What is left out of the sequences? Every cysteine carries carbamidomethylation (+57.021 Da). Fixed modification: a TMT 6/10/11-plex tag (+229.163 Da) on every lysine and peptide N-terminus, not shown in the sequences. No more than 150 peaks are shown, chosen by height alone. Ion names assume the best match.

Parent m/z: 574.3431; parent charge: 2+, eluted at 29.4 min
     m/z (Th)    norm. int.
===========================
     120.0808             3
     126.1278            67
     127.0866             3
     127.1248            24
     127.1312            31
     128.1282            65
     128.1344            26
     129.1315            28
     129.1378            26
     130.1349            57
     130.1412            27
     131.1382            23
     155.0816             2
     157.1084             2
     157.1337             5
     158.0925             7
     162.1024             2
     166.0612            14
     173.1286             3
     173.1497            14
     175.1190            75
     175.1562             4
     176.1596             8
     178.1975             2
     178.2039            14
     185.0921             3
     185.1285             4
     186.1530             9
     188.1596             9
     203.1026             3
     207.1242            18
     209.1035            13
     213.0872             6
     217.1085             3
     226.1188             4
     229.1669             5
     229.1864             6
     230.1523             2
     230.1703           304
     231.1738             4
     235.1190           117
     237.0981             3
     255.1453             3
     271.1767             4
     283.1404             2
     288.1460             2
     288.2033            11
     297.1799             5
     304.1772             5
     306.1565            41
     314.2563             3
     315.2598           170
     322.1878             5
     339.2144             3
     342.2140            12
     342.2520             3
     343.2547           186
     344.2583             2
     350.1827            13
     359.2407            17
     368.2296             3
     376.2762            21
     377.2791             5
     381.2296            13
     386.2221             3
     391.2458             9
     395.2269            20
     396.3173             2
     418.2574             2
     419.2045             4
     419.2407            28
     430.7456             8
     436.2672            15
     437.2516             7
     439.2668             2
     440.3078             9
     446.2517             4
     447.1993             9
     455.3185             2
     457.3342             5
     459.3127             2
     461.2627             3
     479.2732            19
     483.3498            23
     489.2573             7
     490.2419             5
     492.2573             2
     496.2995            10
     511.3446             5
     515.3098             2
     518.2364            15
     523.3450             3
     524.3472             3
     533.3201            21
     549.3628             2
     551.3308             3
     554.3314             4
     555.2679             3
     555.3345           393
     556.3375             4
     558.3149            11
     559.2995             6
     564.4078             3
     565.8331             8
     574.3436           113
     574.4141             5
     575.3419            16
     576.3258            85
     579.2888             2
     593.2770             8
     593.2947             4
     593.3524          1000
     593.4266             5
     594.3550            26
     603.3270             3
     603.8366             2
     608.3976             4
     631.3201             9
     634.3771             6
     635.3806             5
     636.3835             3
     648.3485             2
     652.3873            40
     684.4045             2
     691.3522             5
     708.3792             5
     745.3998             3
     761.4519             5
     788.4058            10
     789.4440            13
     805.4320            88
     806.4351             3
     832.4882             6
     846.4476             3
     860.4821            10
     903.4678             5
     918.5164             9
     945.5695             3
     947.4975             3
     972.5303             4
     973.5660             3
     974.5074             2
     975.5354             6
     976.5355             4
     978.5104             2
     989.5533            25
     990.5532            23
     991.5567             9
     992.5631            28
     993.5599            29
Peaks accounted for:
175.12,y1
288.20,y2
359.24,y3
496.30,y4
593.35,y5
297.18,y5++
708.38,y6
805.43,y7
343.25,b1
440.31,b2
555.33,b3
652.39,b4
789.44,b5
395.23,b5++
860.48,b6
430.75,b6++
973.57,b7
157.11,y1-H2O
158.09,y1-NH3
271.18,y2-NH3
342.21,y3-NH3
479.27,y4-NH3
576.33,y5-NH3
691.35,y6-NH3
788.41,y7-NH3
634.38,b4-H2O
386.22,b5-H2O++
315.26,a1
761.45,a5
832.49,a6
945.57,a7
565.83,precursor-NH3++
574.34,precursor++
157.13,int(AL-CO)
185.09,int(PD-CO)
185.13,int(AL)
207.12,int(PH-CO)
209.10,int(HA)
213.09,int(PD)
235.12,int(PH)
306.16,int(PHA)
322.19,int(HAL)
419.24,int(PHAL)
447.20,int(PDPH)
518.24,int(PDPHA)
631.32,int(PDPHAL)
230.17,cleaved tag
126.13,tag reporter
127.12,tag reporter
127.13,tag reporter
128.13,tag reporter
128.13,tag reporter
129.13,tag reporter
129.14,tag reporter
130.13,tag reporter
130.14,tag reporter
131.14,tag reporter
231.17,cleaved tag iso1
344.26,b1 iso1
556.34,b3 iso1
594.36,y5 iso1
635.38,b4-H2O iso1
636.38,b4-H2O iso2
806.44,y7 iso1
Proposed peptide: IPDPHALR
Confidence in the match: 99%
Molecular formula: C49[13C]4H87N14[15N]O13
Calculated mass: 1146.6712 Da
Precursor error: +0.4 ppm
Bond coverage: 7 of 7
From protein: Oxaloacetate tautomerase FAHD1, mitochondrial (Fahd1, Q8R0F8)
Residues: 137-144
Measured neutral mass: 1146.672 Da
Stretches of unproven order: none

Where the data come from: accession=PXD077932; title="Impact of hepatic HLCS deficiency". Sample: Mus musculus. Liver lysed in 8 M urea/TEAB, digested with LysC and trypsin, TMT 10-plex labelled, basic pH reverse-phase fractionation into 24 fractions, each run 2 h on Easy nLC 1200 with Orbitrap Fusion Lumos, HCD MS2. Recorded for this sample: run type: fraction series; material: liver; genotype: Hlcs floxed; time: 24 h fasted; tmt mix: eGFP-injected control and iCre-injected Hlcs liver knockout; fraction: 2. Peptides were produced with trypsin as the protease. Tandem mass spectra were obtained on Orbitrap Fusion Lumos by means of HCD fragmentation.